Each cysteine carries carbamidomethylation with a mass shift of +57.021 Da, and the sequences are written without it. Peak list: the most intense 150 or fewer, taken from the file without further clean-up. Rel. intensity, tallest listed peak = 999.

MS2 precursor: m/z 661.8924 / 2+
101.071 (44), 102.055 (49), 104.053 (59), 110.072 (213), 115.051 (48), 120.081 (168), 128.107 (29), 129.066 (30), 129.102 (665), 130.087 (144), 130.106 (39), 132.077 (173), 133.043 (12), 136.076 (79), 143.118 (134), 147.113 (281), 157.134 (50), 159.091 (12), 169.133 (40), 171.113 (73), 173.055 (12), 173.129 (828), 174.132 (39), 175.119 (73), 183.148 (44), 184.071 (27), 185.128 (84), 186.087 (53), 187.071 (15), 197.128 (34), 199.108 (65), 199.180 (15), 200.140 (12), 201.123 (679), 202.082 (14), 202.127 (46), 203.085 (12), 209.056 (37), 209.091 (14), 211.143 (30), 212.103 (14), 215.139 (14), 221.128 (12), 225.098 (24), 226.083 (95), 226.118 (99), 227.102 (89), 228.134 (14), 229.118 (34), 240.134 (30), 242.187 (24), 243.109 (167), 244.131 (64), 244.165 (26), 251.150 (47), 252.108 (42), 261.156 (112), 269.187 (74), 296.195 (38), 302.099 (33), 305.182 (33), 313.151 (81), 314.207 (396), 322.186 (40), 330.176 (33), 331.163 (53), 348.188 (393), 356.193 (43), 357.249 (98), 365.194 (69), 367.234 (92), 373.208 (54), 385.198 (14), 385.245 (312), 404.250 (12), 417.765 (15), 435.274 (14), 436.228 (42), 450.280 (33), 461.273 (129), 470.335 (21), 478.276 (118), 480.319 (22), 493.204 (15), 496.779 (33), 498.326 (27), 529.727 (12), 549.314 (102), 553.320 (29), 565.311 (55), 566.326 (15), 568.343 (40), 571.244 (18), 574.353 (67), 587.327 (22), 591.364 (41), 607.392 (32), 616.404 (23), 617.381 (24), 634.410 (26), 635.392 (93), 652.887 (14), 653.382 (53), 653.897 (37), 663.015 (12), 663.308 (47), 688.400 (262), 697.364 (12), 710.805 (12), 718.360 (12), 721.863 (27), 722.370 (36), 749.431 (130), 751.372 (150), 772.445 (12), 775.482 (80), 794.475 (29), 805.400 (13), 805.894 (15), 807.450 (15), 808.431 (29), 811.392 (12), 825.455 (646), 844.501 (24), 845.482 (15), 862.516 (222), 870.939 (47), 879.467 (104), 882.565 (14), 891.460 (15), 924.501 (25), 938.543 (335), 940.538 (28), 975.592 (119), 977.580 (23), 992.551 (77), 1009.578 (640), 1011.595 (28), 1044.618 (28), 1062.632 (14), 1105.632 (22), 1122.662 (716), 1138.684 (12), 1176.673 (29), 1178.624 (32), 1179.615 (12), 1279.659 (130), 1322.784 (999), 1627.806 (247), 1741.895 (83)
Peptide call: SIIALHNLISNK
Match confidence: 99%
Alternative assignments: none in contention
Modified residues: none | Elemental formula: C59H103N17O17 | Mass error: -1.2 ppm | Matched intensity: 71% | Protein: 26S proteasome non-ATPase regulatory subunit 7 (NEMVEDRAFT_v1g161920, A7RRK5) | Residues: 270-281 | Measured neutral mass: 1321.770 Da | Order not fixed by the main ion series: S1-I2
Marked peaks: 110.072 is immonium H; 129.102 is y1-18; 130.087 is y1-17; 130.106 is y1-18 13C; 147.113 is y1; 157.134 is int(IA-28); 173.129 is a2; 174.132 is a2 13C; 184.071 is int(SN-18); 185.128 is int(IA); 200.140 is int(NL-28); 201.123 is b2; 202.082 is int(SN); 202.127 is b2 13C; 228.134 is int(NL); 244.131 is y2-17; 251.150 is int(LH); 252.108 is int(HN); 261.156 is y2; 296.195 is b3-18; 314.207 is b3; 322.186 is int(ALH); 330.176 is y3-18; 331.163 is y3-17; 348.188 is y3; 357.249 is a4; 365.194 is int(LHN); 367.234 is b4-18; 385.245 is b4; 435.274 is int(IALH); 436.228 is int(ALHN); 461.273 is y4; 470.335 is a5; 478.276 is int(LHNL); 480.319 is b5-18; 496.779 is y9-17(2+); 498.326 is b5; 553.320 is y10-17(2+); 574.353 is y5; 607.392 is a6; 617.381 is b6-18; 635.392 is b6; 652.887 is precursor-18(2+); 653.382 is precursor-17(2+); 688.400 is y6; 749.431 is b7; 807.450 is y7-18; 808.431 is y7-17; 825.455 is y7; 844.501 is b8-18; 845.482 is b8-17; 862.516 is b8; 938.543 is y8; 975.592 is b9; 992.551 is y9-17; 1009.578 is y9; 1044.618 is b10-18; 1062.632 is b10; 1105.632 is y10-17; 1122.662 is y10; 1176.673 is b11; 1322.784 is precursor

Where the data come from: The sample was taken from Nematostella vectensis. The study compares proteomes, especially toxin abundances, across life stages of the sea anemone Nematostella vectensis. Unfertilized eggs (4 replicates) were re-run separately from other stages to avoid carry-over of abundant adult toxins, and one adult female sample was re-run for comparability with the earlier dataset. The protein sample was treated with trypsin for digestion. The measurements were made on Q Exactive. Processing: isotope clusters collapsed and converted to charge 1; other peaks left as measured.